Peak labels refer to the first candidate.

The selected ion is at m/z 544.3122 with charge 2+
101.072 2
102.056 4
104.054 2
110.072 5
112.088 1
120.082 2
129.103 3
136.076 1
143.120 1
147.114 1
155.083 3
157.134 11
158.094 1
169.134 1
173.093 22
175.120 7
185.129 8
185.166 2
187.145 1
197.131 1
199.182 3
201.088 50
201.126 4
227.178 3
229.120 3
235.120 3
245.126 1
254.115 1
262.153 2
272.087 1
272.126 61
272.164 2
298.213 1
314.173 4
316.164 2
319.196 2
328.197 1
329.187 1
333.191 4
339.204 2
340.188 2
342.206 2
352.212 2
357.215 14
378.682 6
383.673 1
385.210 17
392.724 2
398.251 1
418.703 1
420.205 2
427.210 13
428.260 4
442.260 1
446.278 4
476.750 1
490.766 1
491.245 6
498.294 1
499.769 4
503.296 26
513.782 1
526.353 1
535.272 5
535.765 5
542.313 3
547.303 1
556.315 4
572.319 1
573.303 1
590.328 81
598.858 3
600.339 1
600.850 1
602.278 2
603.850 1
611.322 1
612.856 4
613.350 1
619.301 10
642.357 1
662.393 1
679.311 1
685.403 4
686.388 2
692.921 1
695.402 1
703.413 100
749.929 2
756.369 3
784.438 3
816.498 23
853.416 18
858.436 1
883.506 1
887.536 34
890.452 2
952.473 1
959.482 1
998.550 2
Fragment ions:
mz,ion
175.120,y1
262.153,y2
333.191,y3
446.278,y4
503.296,y5
590.328,y6
703.413,y7
352.212,y7(2+)
816.498,y8
887.536,y9
201.088,b2
272.126,b3
385.210,b4
498.294,b5
158.094,y1-17
245.126,y2-17
316.164,y3-17
428.260,y4-18
572.319,y6-18
573.303,y6-17
685.403,y7-18
686.388,y7-17
254.115,b3-18
173.093,a2
357.215,a4
157.134,internal AI-28
185.129,internal AI
199.182,internal II-28
201.126,internal IS
227.178,internal II
272.164,internal LAS
298.213,internal AII
314.173,internal EAI
329.187,internal SGLA
102.056,immonium E
112.088,immonium R-17
Possible peptides:
- AEAIISGLASR, 99%
PTMs: none | Chemical formula: C46H82N14O16 | Calculated monoisotopic mass: 1086.6033 Da | Precursor error: +6.0 ppm | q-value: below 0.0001 | Residues whose order the peaks leave open: A1-E2
Further peaks fit a co-eluting peptide: AGLRKEEVDLLVPHQANMR, charge 4, m/z 544.80; its peaks: b4 398.251, y3 420.205, y4 491.245, y5 619.301, b7 784.438, y7 853.416, b8 883.506

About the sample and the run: This one is from Acididesulfobacillus acetoxydans. Recorded for this sample: strain: DSM 29876; material: cells; medium: anoxic basal medium with glycerol and yeast extract; time: mid-exponential phase; treatment: nitrate as electron acceptor (20 mM nitrate). Proteins were proteolysed with trypsin. Note that the data were acquired on Orbitrap Exploris 480 with HCD fragmentation.